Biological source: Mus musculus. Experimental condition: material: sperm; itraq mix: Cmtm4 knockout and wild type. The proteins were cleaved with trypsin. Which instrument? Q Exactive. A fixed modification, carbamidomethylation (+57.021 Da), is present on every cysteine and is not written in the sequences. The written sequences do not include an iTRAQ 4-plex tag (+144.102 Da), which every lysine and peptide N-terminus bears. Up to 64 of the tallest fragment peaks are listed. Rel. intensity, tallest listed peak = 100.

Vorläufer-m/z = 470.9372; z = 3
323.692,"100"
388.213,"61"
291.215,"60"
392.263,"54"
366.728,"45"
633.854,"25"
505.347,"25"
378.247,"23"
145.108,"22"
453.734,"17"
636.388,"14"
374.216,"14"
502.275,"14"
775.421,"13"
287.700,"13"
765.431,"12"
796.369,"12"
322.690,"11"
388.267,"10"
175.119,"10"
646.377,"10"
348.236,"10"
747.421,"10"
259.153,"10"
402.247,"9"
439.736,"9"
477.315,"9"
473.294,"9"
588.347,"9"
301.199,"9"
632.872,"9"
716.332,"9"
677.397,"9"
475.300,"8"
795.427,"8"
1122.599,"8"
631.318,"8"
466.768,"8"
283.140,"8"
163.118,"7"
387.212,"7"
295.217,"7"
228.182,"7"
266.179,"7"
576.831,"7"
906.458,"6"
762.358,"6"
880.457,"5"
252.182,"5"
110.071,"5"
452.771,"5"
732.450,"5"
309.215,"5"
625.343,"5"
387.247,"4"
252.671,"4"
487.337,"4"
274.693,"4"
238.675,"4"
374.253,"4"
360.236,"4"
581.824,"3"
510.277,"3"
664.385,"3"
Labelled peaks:
m/z 323.692: b3++
m/z 388.213: b4++
m/z 291.215: y1
m/z 392.263: y2
m/z 505.347: y3
m/z 145.108: intact tag
m/z 453.734: b5++
m/z 636.388: y4
m/z 374.216: y5-H2O++
m/z 775.421: b4
m/z 765.431: y5
m/z 646.377: b3
m/z 747.421: y5-H2O
m/z 259.153: b1
m/z 266.179: b2++
m/z 576.831: y7++
m/z 906.458: b5
m/z 880.457: y6
m/z 487.337: y3-H2O
m/z 374.253: y2-H2O
m/z 510.277: b6++
Peptide: NKDEMLTK
Est. probability: 99%
Next best: none in contention
Mods: only the fixed ones | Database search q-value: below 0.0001 | Organism: Mus musculus | Observed mass: 1409.790 Da | Residues whose order the peaks leave open: none